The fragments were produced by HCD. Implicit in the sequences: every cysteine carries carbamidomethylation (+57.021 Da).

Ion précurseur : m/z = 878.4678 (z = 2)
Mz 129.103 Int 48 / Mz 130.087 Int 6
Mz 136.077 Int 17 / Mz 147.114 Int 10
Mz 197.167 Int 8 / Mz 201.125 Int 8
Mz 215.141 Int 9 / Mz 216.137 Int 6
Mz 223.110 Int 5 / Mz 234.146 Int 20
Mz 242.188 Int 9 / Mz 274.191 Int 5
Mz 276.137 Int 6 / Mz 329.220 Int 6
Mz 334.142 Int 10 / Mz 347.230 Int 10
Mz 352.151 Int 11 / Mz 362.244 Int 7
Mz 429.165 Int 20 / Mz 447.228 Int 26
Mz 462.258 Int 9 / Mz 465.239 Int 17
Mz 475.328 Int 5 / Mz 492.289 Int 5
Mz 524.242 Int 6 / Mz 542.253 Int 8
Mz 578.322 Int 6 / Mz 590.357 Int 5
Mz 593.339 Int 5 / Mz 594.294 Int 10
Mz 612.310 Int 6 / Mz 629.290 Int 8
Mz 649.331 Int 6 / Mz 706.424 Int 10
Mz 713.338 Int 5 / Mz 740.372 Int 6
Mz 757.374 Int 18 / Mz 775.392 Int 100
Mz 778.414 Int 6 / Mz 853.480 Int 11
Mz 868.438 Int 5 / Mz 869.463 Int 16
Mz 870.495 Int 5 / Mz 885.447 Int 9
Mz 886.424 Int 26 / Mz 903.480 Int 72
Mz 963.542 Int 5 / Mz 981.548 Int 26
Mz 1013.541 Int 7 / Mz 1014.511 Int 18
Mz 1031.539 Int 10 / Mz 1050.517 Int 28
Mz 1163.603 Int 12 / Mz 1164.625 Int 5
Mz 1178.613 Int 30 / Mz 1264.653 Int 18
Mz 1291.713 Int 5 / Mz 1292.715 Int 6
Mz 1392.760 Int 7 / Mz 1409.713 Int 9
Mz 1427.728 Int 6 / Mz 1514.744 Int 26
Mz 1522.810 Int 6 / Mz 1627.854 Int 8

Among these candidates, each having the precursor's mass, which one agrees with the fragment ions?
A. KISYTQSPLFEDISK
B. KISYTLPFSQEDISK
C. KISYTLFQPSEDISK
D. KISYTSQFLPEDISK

C: KISYTLFQPSEDISK.

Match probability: 0.99
Fragment annotation:
- 129.103: y1-H2O+
- 130.087: y1-NH3+
- 136.077: Y immonium
- 147.114: y1+
- 201.125: int(IS)
- 215.141: int(TL)
- 216.137: y2-H2O+
- 234.146: y2+
- 242.188: b2+
- 276.137: int(FQ)
- 329.220: b3+
- 334.142: int(SYT-H2O)
- 347.230: y3+
- 352.151: int(SYT)
- 429.165: int(PSED)
- 462.258: y4+
- 465.239: int(ISYT)
- 492.289: b4+
- 542.253: int(PSEDI)
- 593.339: b5+
- 706.424: b6+
- 757.374: y7-H2O+
- 775.392: y7+
- 853.480: b7+
- 869.463: p-H2O++
- 885.447: y8-H2O+
- 886.424: y8-NH3+
- 963.542: b8-H2O+
- 981.548: b8+
- 1050.517: y9+
- 1163.603: y10+
- 1264.653: y11+
- 1409.713: b12+
- 1427.728: y12+
- 1514.744: y13+
- 1522.810: b13+
- 1627.854: y14+